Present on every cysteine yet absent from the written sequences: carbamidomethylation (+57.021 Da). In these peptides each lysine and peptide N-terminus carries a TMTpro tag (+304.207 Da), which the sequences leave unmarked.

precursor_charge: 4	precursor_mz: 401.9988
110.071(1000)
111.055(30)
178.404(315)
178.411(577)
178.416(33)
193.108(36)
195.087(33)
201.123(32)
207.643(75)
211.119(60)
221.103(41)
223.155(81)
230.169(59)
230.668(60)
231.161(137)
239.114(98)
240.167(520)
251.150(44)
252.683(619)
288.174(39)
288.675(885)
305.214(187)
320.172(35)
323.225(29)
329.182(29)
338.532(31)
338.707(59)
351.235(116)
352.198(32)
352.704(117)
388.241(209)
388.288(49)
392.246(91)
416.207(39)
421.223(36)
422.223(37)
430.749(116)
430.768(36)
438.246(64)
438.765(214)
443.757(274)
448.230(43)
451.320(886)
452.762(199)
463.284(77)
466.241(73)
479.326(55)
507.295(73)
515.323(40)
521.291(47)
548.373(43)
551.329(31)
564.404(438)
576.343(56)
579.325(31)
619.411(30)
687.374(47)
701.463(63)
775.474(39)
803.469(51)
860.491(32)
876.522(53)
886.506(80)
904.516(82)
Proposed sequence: RN[Deamidated]GAVTHIK
Certainty: near certain, 99%
Also possible: none
Formula: C58[13C]14H123N17[15N]4O19
Theoretical neutral mass: 1603.9655 Da
Mass error: +0.4 ppm
Matched intensity: 57%
Bonds covered: 7 of 8
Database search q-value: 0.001
Protein match: Tyrosine-protein phosphatase non-receptor type 11 (PTPN11, Q06124)
Residues: 47-55
Stretches of unproven order: G3-A4
Peaks accounted for: 110.071 (imm. H), 201.123 (int VT), 211.119 (int TH-CO), 221.103 (int TH-H2O), 223.155 (int HI-CO), 231.161 (b1 2+), 239.114 (int TH), 251.150 (int HI), 288.675 (b2 2+), 305.214 (intact tag), 329.182 (int GAVT), 351.235 (y3 2+), 352.198 (int THI), 352.704 (b4 2+), 443.757 (b6-H2O 2+), 451.320 (y1), 452.762 (b6 2+), 515.323 (y7 2+), 521.291 (b7 2+), 564.404 (y2), 576.343 (b2), 687.374 (b4-NH3), 701.463 (y3), 775.474 (a5), 803.469 (b5), 876.522 (a6), 886.506 (b6-H2O), 904.516 (b6)

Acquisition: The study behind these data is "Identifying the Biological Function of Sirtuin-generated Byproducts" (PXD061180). The sample derives from Homo sapiens. Digested with trypsin. The mass spectrometer used was Orbitrap Fusion Lumos, with HCD as the fragmentation method.